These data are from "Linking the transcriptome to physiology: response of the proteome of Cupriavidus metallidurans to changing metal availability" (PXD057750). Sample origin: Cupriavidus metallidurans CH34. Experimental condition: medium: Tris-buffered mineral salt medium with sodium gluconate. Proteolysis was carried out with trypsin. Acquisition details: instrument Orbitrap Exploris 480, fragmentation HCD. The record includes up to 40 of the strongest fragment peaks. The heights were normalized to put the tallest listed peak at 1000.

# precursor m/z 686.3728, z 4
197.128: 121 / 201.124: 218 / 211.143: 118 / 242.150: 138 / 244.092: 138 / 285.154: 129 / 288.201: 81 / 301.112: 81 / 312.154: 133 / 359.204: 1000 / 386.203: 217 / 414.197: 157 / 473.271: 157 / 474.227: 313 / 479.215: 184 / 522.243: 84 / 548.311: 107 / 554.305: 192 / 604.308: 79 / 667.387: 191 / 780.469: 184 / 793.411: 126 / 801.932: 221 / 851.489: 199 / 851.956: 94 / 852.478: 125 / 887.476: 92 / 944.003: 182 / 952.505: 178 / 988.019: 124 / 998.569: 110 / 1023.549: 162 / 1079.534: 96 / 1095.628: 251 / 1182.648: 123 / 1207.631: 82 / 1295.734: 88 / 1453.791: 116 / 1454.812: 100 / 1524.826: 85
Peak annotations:
y2 +IR 288.20
y4 +HE 554.31
y5 +L 667.39
y6 +L 780.47
y7 +A 851.49
y8 +F 998.57
y9 +P 1095.63
y9²⁺ 548.31
y10 +S 1182.65
y11 +L 1295.73
y13 +GT 1453.79
y14 +A 1524.83
y19²⁺ 952.51
y20²⁺ +A 988.02
y21²⁺ +A 1023.55
b3 +GAD 244.09
b4 +G 301.11
b5 +L 414.20
y19-NH3²⁺ 944.00
a5 386.20
internal-AVA 242.15
Best match: GADGLIAVAAGAGGHAGTLSPFALLHEIR 99%
Modifications: none | Chemical formula: C122H196N36O36 | Monoisotopic mass: 2741.4613 Da | Intensity explained: 47% | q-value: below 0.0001 | Protein: 2-nitropropane dioxygenase, NPD (Rmet_3674, Q1LH30) | Location: 143-171 | Order taken from the database: G1-D3, I6-V8, G11-H15, G17-T18, H26-E27, I28-R29